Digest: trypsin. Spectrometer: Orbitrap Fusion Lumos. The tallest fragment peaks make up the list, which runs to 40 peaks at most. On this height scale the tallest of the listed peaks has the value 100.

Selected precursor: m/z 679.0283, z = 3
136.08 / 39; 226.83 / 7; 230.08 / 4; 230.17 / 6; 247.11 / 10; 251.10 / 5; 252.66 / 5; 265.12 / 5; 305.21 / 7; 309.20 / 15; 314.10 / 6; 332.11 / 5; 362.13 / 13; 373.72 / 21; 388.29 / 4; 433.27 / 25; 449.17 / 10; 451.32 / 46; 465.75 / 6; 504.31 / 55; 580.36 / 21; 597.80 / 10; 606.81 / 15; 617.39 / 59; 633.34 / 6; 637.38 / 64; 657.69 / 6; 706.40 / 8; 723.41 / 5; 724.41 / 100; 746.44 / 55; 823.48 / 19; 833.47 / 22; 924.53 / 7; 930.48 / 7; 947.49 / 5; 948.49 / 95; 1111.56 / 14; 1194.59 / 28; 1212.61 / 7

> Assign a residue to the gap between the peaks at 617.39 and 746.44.
A gap of 129.05 fits glutamate (E), residue mass 129.04.

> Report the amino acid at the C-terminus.
It is lysine (K).

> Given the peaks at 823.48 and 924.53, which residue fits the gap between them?
For a gap of 101.05, the match is threonine (T), with residue mass 101.05.

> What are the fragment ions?
451.32 = y1, 580.36 = y2, 637.38 = y3, 724.41 = y4, 823.48 = y5, 924.53 = y6, 433.27 = b1, 504.31 = b2, 617.39 = b3, 746.44 = b4, 833.47 = b5, 948.49 = b6, 1111.56 = b7, 1212.61 = b8, 706.40 = y4-H2O, 930.48 = b6-H2O, 1194.59 = b8-H2O, 247.11 = int(YT-H2O), 265.12 = int(YT), 314.10 = int(ESD-H2O), 332.11 = int(ESD), 136.08 = imm Y, 305.21 = intact tag

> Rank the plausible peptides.
(tmtpro)-QALESDYTVSGEK(tmtpro)
ID confidence: very likely

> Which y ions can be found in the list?
y1, y2, y3, y4, y5 and y6.

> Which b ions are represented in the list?
b1, b2, b3, b4, b5, b6, b7 and b8.

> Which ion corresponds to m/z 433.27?
m/z 433.27 is b1: the first residue (Q), charge 1+.

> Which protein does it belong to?
Putative hydrolase (Bd0978, Q6MP85), residues 196 to 208.